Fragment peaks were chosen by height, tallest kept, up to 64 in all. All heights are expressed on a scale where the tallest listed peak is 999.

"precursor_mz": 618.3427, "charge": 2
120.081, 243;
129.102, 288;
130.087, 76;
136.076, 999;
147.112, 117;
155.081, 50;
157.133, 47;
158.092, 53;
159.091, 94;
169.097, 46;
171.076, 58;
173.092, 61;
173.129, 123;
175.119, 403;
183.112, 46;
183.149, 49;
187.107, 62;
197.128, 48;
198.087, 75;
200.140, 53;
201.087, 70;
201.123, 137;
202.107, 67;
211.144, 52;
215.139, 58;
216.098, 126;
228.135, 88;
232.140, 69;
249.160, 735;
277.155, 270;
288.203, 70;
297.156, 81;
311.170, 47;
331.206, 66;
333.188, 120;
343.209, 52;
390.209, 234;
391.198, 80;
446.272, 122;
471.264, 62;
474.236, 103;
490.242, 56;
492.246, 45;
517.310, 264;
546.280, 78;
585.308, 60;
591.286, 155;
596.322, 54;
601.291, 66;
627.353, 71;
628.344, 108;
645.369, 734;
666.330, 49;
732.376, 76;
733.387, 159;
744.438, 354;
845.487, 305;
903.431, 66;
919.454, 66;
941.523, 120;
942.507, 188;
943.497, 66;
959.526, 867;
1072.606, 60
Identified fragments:
  136.076 immonium Y
  158.092 y1-NH3
  173.129 internal-TV-CO
  175.119 y1
  183.112 internal-TV-H2O
  197.128 internal-LT-H2O
  198.087 internal-NT-H2O
  200.140 internal-LN-CO
  201.123 internal-TV
  215.139 internal-LT
  216.098 internal-NT
  228.135 internal-LN
  232.140 y2
  249.160 a2
  277.155 b2
  333.188 y3
  391.198 b3
  446.272 y4
  471.264 y9-H2O 2+
  474.236 b4-H2O
  492.246 b4
  517.310 y5
  627.353 y6-H2O
  628.344 y6-NH3
  645.369 y6
  744.438 y7
  845.487 y8
  941.523 y9-H2O
  942.507 y9-NH3
  959.526 y9
  1072.606 y10
Candidate peptides:
- YLNTVQALTGR, probability 99%
Modifications: none; Molecular formula: C54H90N16O17; Matched intensity: 71%

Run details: Protease: trypsin. MS2 spectra: HCD, acquired on Q Exactive HF.